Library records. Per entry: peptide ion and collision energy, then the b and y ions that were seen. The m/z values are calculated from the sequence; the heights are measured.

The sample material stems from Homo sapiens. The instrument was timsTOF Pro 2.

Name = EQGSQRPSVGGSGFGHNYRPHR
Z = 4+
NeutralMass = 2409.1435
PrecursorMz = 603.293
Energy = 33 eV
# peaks
312.178:25.0 "y2"
315.130:51.8 "b3"
409.231:14.6 "y3"
518.763:66.5 "y8^2"
592.297:100.0 "y9^2"
620.808:47.6 "y10^2"
686.322:51.8 "b6"
692.835:64.0 "y12^2"
721.345:50.6 "y13^2"
770.879:72.0 "y14^2"
862.922:60.4 "y16^2"
1036.518:46.9 "y8"
1118.523:29.3 "b21^2"
1431.661:5.5 "b15"
$$$$

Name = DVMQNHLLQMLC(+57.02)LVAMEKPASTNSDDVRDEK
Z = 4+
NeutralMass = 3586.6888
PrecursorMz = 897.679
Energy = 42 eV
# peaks
323.680:43.3 "y5^2"
346.143:25.1 "b3"
419.697:26.6 "b7^2"
474.202:28.1 "b4"
539.244:45.2 "y9^2"
540.269:33.8 "b9^2"
547.283:33.8 "y4"
605.789:47.9 "b10^2"
646.352:16.0 "y5"
662.331:59.3 "b11^2"
717.329:59.7 "y13^2"
725.304:31.9 "b6"
742.346:30.4 "b12^2"
761.379:18.2 "y6"
781.376:23.2 "y14^2"
798.888:27.8 "b13^2"
838.388:20.5 "b7"
845.898:25.9 "y15^2"
848.423:21.7 "b14^2"
876.406:32.3 "y7"
883.941:33.1 "b15^2"
911.418:41.1 "y16^2"
946.936:100.0 "y17^2"
949.461:18.2 "b16^2"
951.472:27.4 "b8"
996.471:77.2 "y18^2"
1053.013:27.0 "y19^2"
1077.481:16.0 "y9"
1079.530:59.3 "b9"
1126.557:39.6 "b19^2"
1133.028:56.6 "y20^2"
1189.570:22.8 "y21^2"
1210.571:14.1 "b10"
1255.090:32.3 "y22^2"
1256.115:3.4 "b22^2"
1319.120:37.3 "y23^2"
1323.655:16.7 "b11"
1433.650:7.6 "y13"
$$$$

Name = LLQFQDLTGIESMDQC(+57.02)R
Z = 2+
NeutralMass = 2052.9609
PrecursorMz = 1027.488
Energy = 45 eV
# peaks
335.150:100.0 "y2"
355.234:92.3 "b3"
463.208:89.4 "y3"
502.302:65.4 "b4"
578.235:85.6 "y4"
630.361:70.2 "b5"
709.276:86.5 "y5"
745.388:63.5 "b6"
796.308:86.5 "y6"
858.472:73.1 "b7"
925.350:41.4 "y7"
959.520:60.6 "b8"
1016.541:58.6 "b9"
1038.434:55.8 "y8"
1095.456:100.0 "y9"
1129.625:49.0 "b10"
1196.503:92.3 "y10"
1309.588:63.5 "y11"
1424.615:41.4 "y12"
1552.673:46.1 "y13"
1699.741:17.3 "y14"
$$$$